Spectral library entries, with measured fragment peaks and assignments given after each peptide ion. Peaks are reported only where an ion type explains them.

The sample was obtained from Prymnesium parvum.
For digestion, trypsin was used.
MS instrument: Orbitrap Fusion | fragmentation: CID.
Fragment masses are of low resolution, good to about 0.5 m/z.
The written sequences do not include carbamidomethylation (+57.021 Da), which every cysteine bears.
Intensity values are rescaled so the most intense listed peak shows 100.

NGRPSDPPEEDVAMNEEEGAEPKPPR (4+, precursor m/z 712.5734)
328.2	11	b3
369.1	9	y3
411.2	7	b8++
476.0	8	b9++
540.6	20	b10++
555.4	14	y10++
597.7	14	b11++
627.3	72	b6
628.2	21	b6 13C
633.6	10	y17+++
647.3	80	b12++
673.8	7	b13-H2O++
676.8	57	y12++ or y18+++
682.8	50	b13++
739.5	8	b14-H2O++
741.3	38	y20+++
742.4	60	y13++
748.3	15	b14++
778.0	100	y14++
827.7	9	y15++
885.0	15	y16++
949.4	9	y17++
963.5	17	y9-NH3
Est. probability: 0.99

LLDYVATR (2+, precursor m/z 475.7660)
175.1	2	y1
199.2	31	a2
227.2	38	b2
276.2	9	y2
342.2	16	b3
347.3	22	y3
446.3	18	y4
447.3	3	y4 13C
466.7	6	p-H2O++
505.3	8	b4
506.3	2	b4 13C
604.4	12	b5
605.3	3	b5 13C
609.4	16	y5
610.3	5	y5 13C
675.4	4	b6
676.4	2	b6 13C
724.4	100	y6
725.4	39	y6 13C
776.4	1	b7
837.4	4	y7
838.4	2	y7 13C
Est. probability: 0.99

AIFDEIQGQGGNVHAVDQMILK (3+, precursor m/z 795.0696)
447.2	5	b4
527.8	6	y9++
558.2	5	b5-H2O
576.2	30	b5
632.5	8	y5
634.5	9	y11++
662.9	9	y12++
671.4	7	b6-H2O
689.4	32	b6
690.4	5	b6 13C
691.3	32	y13++
733.8	49	b14++ or y20+++
747.5	7	y6
755.4	12	y14++
784.1	100	y15++
817.4	25	b7
818.4	6	b7 13C
839.4	23	y16-NH3++ or y16-H2O++
848.0	41	y16++
874.5	4	b8
904.5	30	y17++
917.5	4	y8
968.9	8	y18++
1002.5	11	b9
1003.3	5	b9 13C
1026.5	31	y19++
1059.5	5	b10
1100.1	60	y20++
1230.7	4	b12
1329.7	5	b13
Est. probability: 0.99

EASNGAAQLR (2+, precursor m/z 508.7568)
175.1	34	y1
288.2	31	y2 or b3
402.2	21	b4
416.4	38	y3
417.3	8	y3 13C
441.2	17	b5-H2O
487.3	59	y4
488.4	13	y4 13C
499.7	100	p-H2O++
558.5	15	y5
615.4	18	y6
616.4	7	y6 13C
729.3	10	b8 or y7
816.4	13	y8
Est. probability: 0.99

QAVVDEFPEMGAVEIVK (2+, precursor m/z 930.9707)
359.2	6	y3
381.3	9	b4-NH3
495.3	6	b5-H2O
496.3	8	b5-NH3
513.4	8	b5
570.3	4	y5-NH3
625.4	10	b6-NH3
642.3	7	b6
715.4	8	y7
771.4	4	b7-H2O
772.3	6	b7-NH3
789.4	22	b7
886.4	6	b8
922.0	38	p-H2O++
1072.6	100	y10
1073.5	39	y10 13C
1146.4	6	b10
1219.8	21	y11
1330.8	5	y12-H2O
1348.7	11	y12
1349.7	10	y12 13C
1463.9	6	y13
1502.6	5	b14
1562.8	13	y14
1563.8	9	y14 13C
1661.8	10	y15
Est. probability: 0.99